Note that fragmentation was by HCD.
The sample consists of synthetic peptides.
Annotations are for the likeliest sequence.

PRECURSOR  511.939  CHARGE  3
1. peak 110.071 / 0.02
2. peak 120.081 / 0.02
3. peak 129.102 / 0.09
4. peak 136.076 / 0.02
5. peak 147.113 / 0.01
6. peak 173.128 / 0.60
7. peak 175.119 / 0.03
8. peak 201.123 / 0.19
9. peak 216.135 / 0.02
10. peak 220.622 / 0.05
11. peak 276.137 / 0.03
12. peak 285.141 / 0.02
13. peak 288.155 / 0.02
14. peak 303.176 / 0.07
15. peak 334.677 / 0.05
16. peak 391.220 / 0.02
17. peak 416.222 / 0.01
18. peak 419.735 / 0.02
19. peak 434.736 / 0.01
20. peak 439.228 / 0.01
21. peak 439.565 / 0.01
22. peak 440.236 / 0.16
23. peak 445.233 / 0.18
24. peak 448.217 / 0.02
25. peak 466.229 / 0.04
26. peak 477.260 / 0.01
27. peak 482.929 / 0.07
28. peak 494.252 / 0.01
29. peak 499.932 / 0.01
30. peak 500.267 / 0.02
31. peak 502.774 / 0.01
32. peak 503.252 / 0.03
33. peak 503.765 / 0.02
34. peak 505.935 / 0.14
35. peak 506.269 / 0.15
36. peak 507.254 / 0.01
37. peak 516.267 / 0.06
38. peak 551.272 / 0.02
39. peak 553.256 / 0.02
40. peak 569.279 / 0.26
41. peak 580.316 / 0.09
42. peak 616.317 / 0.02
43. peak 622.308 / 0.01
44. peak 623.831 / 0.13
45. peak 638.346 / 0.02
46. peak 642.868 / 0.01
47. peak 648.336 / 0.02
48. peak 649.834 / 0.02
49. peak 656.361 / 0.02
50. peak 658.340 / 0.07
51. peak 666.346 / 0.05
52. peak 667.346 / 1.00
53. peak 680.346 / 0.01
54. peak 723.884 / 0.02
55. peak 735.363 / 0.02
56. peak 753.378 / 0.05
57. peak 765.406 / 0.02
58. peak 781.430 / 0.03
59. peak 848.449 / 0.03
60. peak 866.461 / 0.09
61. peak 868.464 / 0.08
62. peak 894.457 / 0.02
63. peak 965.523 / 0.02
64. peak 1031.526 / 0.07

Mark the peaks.
667.346: y11²⁺
173.128: a2
569.279: y4
201.123: b2
445.233: y11³⁺
440.236: y3
506.269: precursor-H2O³⁺ isotope
505.935: precursor-H2O³⁺
623.831: y10²⁺
866.461: b8
580.316: y9²⁺
868.464: y7
482.929: y12³⁺
658.340: y11-H2O²⁺
1031.526: y8
303.176: y2
516.267: y8²⁺
334.677: y5²⁺
220.622: y3²⁺
753.378: b7
666.346: b6
466.229: internal-SSKY
276.137: y4-H2O²⁺
781.430: y6
175.119: y1
848.449: b8-H2O
723.884: y12²⁺
216.135: internal-SK
285.141: y4²⁺
648.336: b6-H2O
288.155: b3
965.523: b9
110.071: imm H
735.363: b7-H2O
391.220: y6²⁺
136.076: imm Y
616.317: b11²⁺
638.346: a6
551.272: y4-H2O
434.736: y7²⁺
680.346: b12²⁺
416.222: y10³⁺

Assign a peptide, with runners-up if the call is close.
SLSSKYSLVEHQR 99%